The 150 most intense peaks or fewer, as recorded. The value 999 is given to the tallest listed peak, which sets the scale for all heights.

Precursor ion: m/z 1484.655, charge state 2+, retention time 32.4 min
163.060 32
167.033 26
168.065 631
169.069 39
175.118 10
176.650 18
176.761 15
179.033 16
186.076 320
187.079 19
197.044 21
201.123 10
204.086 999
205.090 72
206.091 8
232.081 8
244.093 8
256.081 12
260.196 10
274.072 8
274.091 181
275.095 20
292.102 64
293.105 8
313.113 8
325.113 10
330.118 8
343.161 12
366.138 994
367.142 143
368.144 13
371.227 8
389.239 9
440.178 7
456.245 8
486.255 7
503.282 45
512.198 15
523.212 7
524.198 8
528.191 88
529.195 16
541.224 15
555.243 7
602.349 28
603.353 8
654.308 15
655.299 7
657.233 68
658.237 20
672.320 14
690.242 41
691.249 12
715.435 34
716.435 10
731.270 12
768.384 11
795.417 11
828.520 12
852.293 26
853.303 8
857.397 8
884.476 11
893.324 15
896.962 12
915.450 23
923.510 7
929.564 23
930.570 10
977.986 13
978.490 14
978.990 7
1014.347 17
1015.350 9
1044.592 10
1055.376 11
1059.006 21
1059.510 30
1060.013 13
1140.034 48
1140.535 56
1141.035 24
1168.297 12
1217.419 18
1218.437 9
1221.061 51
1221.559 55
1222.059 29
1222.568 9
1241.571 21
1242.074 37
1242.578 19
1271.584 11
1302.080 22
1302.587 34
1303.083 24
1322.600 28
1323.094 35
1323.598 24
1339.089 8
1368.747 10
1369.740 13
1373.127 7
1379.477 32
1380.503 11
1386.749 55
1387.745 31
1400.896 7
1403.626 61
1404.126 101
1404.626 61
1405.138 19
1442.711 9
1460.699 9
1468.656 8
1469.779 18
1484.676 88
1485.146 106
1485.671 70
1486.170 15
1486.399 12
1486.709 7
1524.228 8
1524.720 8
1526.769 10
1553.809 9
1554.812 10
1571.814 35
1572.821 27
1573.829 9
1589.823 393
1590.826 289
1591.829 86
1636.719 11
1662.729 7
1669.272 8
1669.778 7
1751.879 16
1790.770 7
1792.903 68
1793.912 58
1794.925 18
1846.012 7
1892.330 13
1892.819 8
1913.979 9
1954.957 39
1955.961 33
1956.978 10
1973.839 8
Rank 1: EVNDTLLVNELK, glycosylated (about 1582 Da of glycan, composition uncertain), 0.90
Neutral mass: 2967.295 Da
Interpreted peaks:
260.196: y2
503.282: y4
602.349: y5
715.435: y6
828.520: y7
929.564: y8
1044.592: y9
343.161: b3
672.320: b6
884.476: b8
371.227: y3-H2O
541.224: b5-H2O
654.308: b6-H2O
768.384: b7-NH3
201.123: a2
168.065: HexNAc-2H2O oxonium
186.076: HexNAc-H2O oxonium
204.086: HexNAc oxonium
366.138: HexHexNAc oxonium
528.191: Hex2HexNAc oxonium
795.417: Y1 2+
896.962: Y2 2+
977.986: Y3 2+
1059.006: Y4 2+
1140.034: Y5 2+
1386.749: Y0
1589.823: Y1
1792.903: Y2
1954.957: Y3
244.093: internal NE
456.245: internal LVNE
169.069: HexNAc-2H2O oxonium isotope
187.079: HexNAc-H2O oxonium isotope
205.090: HexNAc oxonium isotope
206.091: HexNAc oxonium 2nd isotope
367.142: HexHexNAc oxonium isotope
368.144: HexHexNAc oxonium 2nd isotope
529.195: Hex2HexNAc oxonium isotope
603.353: y5 isotope
716.435: y6 isotope
930.570: y8 isotope
978.490: Y3 2+ isotope
978.990: Y3 2+ 2nd isotope
1059.510: Y4 2+ isotope
1060.013: Y4 2+ 2nd isotope
1140.535: Y5 2+ isotope
1141.035: Y5 2+ 2nd isotope
1387.745: Y0 isotope
1590.826: Y1 isotope
1591.829: Y1 2nd isotope
1793.912: Y2 isotope
1794.925: Y2 2nd isotope
1955.961: Y3 isotope
1956.978: Y3 2nd isotope

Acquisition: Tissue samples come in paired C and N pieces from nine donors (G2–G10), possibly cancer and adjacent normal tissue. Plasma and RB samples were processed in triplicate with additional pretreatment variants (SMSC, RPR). Digestion enzyme: trypsin. Fragmentation: HCD.